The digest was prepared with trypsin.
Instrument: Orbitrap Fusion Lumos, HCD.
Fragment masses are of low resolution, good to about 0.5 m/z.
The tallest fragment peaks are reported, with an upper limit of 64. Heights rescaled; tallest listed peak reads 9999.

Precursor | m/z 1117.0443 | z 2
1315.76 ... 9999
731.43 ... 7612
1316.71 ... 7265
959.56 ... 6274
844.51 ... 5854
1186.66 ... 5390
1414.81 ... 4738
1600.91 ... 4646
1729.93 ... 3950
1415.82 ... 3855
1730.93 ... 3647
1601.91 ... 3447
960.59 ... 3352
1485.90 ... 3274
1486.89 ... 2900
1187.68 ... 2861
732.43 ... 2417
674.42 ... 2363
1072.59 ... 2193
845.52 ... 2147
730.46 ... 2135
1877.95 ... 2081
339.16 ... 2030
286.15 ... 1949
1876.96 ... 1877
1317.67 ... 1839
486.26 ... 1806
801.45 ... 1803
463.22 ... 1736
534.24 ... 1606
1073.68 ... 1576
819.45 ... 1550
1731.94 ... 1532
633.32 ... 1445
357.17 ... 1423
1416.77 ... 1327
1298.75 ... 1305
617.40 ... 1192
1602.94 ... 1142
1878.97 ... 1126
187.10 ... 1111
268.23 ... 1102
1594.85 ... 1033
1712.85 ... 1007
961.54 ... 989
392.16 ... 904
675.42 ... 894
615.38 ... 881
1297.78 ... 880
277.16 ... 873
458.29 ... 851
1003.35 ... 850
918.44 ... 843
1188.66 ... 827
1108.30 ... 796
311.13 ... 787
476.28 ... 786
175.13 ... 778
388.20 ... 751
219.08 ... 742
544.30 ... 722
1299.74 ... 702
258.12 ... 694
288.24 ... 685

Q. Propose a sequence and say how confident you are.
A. EGVAFEDAVENIDIGGPTMLR (prob. 99%)

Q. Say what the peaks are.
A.
y1: 175.13
b2: 187.10
a3: 258.12
b3-H2O: 268.23
b3: 286.15
y2: 288.24
b4-H2O: 339.16
b4: 357.17
a5: 476.28
b5-H2O: 486.26
b6-H2O: 615.38
y5: 617.40
b6: 633.32
y6: 674.42
y6 isotope: 675.42
b7-H2O: 730.46
y7: 731.43
y7 isotope: 732.43
b8: 819.45
y8: 844.51
y8 isotope: 845.52
b9: 918.44
y9: 959.56
y9 isotope: 960.59
y10: 1072.59
y10 isotope: 1073.68
p-H2O++: 1108.30
y11: 1186.66
y11 isotope: 1187.68
y12-H2O: 1297.78
y12-NH3: 1298.75
y12-NH3 isotope: 1299.74
y12: 1315.76
y12 isotope: 1316.71
y13: 1414.81
y13 isotope: 1415.82
y14: 1485.90
y14 isotope: 1486.89
y15: 1600.91
y15 isotope: 1601.91
y16-NH3: 1712.85
y16: 1729.93
y16 isotope: 1730.93
y17: 1876.96
y17 isotope: 1877.95

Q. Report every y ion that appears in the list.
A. y1, y2, y5, y6, y7, y8, y9, y10, y11, y12, y13, y14, y15, y16 and y17.

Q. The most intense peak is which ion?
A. The signal at m/z 1315.76 is annotated y12: the last 12 residues (ENIDIGGPTMLR), charge 1+.